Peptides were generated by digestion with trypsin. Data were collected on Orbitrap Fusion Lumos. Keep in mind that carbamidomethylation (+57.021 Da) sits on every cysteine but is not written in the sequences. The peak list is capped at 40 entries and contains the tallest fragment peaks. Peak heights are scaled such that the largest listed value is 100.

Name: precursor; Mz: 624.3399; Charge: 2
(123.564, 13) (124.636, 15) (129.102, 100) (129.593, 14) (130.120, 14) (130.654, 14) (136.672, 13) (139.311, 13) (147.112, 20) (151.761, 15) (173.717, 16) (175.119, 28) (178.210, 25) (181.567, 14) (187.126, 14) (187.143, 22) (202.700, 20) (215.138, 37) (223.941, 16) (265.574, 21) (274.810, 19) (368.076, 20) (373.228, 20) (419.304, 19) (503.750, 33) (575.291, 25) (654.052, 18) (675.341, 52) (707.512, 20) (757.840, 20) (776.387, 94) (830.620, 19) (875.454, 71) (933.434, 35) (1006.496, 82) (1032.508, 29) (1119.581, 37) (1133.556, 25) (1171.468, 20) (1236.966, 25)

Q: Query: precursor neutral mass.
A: 1246.665 Da, where the mass equals 2 times (m/z − 1.00728).

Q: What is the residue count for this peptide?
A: Residues: 11.

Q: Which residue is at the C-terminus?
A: It is arginine (R).

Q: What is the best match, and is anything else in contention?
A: KLMVTGKEGER [99%]

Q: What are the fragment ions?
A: {"y1": 175.12, "y6": 675.34, "y7": 776.39, "y8": 875.45, "y9": 1006.50, "y9²⁺": 503.75, "y10": 1119.58, "b3": 373.23}
Likely co-fragmented peptide: ITVDDKHYQK (2+), giving y1 147.11, b2 215.14, y4 575.29, y7 933.43, y8 1032.51, y9 1133.56